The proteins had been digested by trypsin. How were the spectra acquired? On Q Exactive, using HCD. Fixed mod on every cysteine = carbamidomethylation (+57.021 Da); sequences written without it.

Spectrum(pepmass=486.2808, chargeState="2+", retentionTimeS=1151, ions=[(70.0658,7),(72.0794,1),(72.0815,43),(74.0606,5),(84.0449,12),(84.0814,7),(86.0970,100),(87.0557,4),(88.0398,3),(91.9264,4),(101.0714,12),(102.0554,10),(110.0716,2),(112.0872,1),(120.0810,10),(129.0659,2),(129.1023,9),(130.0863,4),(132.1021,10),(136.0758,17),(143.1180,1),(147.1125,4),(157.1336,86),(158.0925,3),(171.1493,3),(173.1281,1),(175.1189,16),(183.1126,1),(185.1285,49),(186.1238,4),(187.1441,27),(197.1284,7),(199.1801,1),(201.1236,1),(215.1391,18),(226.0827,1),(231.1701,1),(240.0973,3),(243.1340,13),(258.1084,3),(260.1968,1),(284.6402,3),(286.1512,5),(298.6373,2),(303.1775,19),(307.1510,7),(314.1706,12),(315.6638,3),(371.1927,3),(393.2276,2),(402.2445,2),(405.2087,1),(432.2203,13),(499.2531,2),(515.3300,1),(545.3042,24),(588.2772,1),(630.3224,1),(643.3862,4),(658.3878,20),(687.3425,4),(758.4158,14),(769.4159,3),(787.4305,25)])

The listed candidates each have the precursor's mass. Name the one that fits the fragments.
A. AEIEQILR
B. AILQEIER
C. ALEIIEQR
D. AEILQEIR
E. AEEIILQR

Choice C (ALEIIEQR).

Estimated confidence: 0.99
Explained peaks: 84.0449 immonium E-H2O | 86.0970 immonium L/I | 101.0714 immonium Q | 102.0554 immonium E | 112.0872 immonium R-NH3 | 157.1336 a2 | 158.0925 y1-NH3 | 175.1189 y1 | 185.1285 b2 | 215.1391 internal LE-CO | 240.0973 internal EQ-H2O | 243.1340 internal LE | 258.1084 internal EQ | 286.1512 y2-NH3 | 303.1775 y2 | 314.1706 b3 | 371.1927 internal IEQ | 432.2203 y3 | 545.3042 y4 | 658.3878 y5 | 769.4159 y6-H2O | 787.4305 y6